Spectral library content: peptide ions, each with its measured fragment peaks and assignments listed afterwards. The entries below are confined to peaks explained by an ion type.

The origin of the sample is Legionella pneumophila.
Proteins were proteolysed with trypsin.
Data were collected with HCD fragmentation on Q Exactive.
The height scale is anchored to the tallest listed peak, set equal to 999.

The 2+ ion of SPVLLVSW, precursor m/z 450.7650
(159.092 : 528) <imm(W)>
(205.097 : 999) <y1>
(284.161 : 425) <b3>
(292.130 : 797) <y2>
(369.250 : 135) <a4>
(397.245 : 559) <b4>
(482.334 : 145) <a5>
(492.319 : 121) <b5-H2O>
(510.330 : 498) <b5>
Certainty: very high, 99%

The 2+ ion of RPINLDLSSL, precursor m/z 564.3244
(132.102 : 356) <y1>
(147.076 : 61) <internal-SS-CO>
(157.061 : 56) <internal-SS-H2O>
(175.071 : 166) <internal-SS>
(183.149 : 119) <internal-PI-CO>
(200.139 : 35) <internal-IN-CO>
(201.123 : 173) <y2-H2O>
(211.144 : 95) <internal-PI>
(219.134 : 552) <y2>
(228.134 : 35) <internal-IN>
(229.118 : 59) <internal-LD>
(254.161 : 47) <b2>
(288.155 : 48) <y3-H2O>
(306.166 : 54) <y3>
(355.203 : 110) <b6^2>
(367.245 : 54) <b3>
(411.745 : 32) <b7^2>
(446.256 : 49) <b8-H2O^2>
(481.288 : 95) <b4>
(566.378 : 36) <a5>
(594.372 : 107) <b5>
(709.399 : 999) <b6>
(822.483 : 372) <b7>
(881.520 : 117) <a8>
(891.505 : 252) <b8-H2O>
(909.515 : 373) <b8>
(968.552 : 72) <a9>
(978.537 : 110) <b9-H2O>
(996.548 : 158) <b9>
Certainty: very high, 99%